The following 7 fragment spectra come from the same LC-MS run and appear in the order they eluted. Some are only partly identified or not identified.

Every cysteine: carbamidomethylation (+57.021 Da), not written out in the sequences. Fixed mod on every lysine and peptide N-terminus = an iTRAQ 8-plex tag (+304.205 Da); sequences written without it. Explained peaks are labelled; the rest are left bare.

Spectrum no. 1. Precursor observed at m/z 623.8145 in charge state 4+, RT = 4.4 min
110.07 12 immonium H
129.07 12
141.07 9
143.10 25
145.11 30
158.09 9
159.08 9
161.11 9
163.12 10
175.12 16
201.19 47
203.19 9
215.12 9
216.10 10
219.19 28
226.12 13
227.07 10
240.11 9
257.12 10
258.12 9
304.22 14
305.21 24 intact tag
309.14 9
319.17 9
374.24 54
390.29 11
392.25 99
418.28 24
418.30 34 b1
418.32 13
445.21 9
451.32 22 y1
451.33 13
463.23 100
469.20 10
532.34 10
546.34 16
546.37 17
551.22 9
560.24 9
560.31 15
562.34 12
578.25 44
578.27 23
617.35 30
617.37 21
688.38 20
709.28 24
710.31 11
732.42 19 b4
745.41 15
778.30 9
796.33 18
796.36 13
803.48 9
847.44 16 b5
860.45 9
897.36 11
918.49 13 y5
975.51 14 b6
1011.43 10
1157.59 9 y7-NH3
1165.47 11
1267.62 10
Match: LQGEDQSQQQQDSHQK (highly likely)
Calculated monoisotopic mass: 2491.2513 Da | Explained intensity: 14% | Observed mass: 2491.229 Da

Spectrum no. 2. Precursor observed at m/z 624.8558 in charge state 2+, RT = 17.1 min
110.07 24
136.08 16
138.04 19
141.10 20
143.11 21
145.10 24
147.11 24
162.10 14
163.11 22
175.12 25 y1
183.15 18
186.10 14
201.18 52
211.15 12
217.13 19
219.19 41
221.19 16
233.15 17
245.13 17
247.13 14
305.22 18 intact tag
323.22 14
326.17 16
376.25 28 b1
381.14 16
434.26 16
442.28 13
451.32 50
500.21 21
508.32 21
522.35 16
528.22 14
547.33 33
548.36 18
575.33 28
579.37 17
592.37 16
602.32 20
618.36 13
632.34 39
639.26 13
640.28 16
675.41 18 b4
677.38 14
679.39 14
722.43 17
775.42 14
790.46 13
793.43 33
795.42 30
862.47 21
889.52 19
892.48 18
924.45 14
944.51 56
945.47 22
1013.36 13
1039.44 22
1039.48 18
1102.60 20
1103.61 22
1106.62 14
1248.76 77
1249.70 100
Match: AVAEALQSR (about even)
Observed mass: 1247.697 Da

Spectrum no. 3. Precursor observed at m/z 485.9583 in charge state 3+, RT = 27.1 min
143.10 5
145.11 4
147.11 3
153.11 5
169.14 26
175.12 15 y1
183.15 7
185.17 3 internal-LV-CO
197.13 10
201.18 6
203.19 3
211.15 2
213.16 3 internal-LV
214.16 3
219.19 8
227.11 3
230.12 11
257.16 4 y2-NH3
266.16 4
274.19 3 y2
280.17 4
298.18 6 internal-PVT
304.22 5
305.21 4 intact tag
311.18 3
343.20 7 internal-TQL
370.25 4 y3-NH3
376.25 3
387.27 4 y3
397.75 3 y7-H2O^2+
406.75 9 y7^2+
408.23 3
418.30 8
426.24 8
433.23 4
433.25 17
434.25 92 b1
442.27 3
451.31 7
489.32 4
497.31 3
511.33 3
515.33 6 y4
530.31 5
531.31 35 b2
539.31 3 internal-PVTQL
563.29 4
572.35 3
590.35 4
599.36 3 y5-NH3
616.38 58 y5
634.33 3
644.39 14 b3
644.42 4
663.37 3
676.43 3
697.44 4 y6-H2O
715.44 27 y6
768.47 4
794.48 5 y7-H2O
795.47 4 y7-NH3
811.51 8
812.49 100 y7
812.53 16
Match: EPIPVTQLVR (almost certain)
Calculated monoisotopic mass: 1454.8764 Da | Explained intensity: 65% | Observed mass: 1454.853 Da

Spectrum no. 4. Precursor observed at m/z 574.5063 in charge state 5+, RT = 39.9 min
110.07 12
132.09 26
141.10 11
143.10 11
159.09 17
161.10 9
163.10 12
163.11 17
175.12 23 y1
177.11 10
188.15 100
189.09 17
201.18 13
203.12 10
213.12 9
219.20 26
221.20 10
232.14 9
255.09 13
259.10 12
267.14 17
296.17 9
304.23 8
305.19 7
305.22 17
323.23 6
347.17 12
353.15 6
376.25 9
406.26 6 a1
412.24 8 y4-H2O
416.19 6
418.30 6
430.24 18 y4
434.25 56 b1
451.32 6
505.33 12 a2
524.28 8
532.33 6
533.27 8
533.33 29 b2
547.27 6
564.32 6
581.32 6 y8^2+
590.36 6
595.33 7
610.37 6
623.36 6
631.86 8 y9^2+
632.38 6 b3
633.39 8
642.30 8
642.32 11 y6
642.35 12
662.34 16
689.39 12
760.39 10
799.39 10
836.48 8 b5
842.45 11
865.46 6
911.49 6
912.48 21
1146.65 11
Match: EVVGFEGALVWDTSKPDGTPR (highly likely)
Calculated monoisotopic mass: 2867.5279 Da | Explained intensity: 23% | Observed mass: 2867.495 Da

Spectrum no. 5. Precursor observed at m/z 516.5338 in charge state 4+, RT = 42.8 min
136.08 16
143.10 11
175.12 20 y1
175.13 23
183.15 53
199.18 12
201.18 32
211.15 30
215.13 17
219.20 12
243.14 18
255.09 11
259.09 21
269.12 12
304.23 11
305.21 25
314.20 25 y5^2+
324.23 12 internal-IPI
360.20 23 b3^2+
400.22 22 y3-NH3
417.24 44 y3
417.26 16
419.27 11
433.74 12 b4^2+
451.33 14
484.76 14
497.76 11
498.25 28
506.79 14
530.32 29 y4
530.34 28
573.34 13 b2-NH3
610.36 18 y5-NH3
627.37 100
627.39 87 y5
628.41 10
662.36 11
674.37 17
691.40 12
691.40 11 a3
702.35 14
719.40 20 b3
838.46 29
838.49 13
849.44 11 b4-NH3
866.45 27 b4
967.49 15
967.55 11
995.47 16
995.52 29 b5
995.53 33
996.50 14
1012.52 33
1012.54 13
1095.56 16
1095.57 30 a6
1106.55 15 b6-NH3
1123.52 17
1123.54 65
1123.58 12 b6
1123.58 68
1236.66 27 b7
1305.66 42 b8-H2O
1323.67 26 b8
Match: REEFEQLSIPILER (almost certain)
Calculated monoisotopic mass: 2062.1366 Da | Explained intensity: 37% | Observed mass: 2062.106 Da

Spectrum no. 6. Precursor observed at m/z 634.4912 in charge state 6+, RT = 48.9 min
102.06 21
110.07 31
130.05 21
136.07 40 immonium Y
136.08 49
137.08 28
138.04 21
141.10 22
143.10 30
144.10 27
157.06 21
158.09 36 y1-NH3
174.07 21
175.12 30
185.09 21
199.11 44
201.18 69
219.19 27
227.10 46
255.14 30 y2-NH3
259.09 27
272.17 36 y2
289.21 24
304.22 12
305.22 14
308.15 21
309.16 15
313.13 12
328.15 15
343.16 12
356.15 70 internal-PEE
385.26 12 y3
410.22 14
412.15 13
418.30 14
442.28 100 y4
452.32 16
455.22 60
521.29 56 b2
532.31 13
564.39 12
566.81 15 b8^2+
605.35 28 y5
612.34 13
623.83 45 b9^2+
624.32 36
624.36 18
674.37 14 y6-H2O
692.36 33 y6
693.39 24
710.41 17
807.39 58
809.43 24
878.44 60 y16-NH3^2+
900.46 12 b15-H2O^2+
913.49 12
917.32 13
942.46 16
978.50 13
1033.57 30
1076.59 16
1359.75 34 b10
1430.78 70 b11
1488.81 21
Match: TDSRPSIANLAGENSVIDNLPEEVVANSYGLPR (highly likely)
Calculated monoisotopic mass: 3800.9488 Da | Explained intensity: 38% | Observed mass: 3800.904 Da

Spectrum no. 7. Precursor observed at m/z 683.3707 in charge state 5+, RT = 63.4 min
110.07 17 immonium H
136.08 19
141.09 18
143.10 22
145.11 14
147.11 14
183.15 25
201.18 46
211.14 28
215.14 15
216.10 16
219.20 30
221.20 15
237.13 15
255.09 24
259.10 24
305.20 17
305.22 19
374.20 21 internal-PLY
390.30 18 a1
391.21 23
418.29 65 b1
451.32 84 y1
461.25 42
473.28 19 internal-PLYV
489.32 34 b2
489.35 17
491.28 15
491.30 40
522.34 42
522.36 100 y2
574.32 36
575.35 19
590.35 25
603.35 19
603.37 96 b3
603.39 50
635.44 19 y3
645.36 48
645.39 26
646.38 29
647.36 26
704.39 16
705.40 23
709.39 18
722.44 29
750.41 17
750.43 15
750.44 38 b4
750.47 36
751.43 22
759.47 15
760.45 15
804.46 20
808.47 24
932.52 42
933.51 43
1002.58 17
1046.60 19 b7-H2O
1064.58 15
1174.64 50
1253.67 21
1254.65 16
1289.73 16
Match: LANFVNTPLYVVHVMSIDAMEEIAK (highly likely)
Calculated monoisotopic mass: 3411.8396 Da | Explained intensity: 29% | Observed mass: 3411.817 Da
Further peaks fit a co-eluting peptide: WVGGVELELIAIATGGR (3+), giving y5 461.25, y7 645.36, b6 932.52, b8 1174.64

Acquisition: The specimen is from Arachis hypogaea. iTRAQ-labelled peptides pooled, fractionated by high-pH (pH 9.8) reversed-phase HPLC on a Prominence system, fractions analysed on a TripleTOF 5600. Sample conditions: run type: fraction series; material: shell; extract: high-pH reversed-phase peptide fraction; itraq channels: mixed treatment conditions. Proteolytic enzyme: trypsin. Instrument of acquisition: TripleTOF 5600.